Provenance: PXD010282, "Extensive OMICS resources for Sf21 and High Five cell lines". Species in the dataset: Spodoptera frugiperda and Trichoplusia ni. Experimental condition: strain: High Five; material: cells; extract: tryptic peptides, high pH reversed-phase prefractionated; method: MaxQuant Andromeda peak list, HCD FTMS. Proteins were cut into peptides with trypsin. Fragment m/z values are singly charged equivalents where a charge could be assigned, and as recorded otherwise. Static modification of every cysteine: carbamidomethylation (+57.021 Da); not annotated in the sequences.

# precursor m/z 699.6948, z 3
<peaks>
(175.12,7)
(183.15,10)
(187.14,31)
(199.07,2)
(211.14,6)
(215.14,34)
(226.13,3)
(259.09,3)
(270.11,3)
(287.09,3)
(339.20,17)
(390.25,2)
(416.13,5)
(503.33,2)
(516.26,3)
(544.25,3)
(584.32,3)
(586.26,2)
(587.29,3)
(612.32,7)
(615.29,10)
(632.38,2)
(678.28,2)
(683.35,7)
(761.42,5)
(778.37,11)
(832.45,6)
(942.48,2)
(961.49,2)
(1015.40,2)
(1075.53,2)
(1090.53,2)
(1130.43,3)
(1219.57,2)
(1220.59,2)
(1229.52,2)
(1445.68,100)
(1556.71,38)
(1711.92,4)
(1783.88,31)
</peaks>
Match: TLVPIQPEEEEAEEISKR
Confidence in the match: firm
Molecular formula: C90H149N23O34
Calculated mass: 2096.0637 Da
Error: -0.6 ppm
Share of listed intensity explained: 81%
Bond coverage: 12 of 17
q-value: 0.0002
Observed mass: 2096.063 Da
Explained peaks:
175.12	y1
183.15	internal-PI-CO
187.14	a2
211.14	internal-PI
215.14	b2
259.09	internal-EE
339.20	internal-PIQ
390.25	y3
503.33	y4
632.38	y5
761.42	y6
778.37	y13-H2O^2
832.45	y7
961.49	y8
1090.53	y9
1219.57	y10
1445.68	y12
1556.71	y13-NH3
1783.88	y15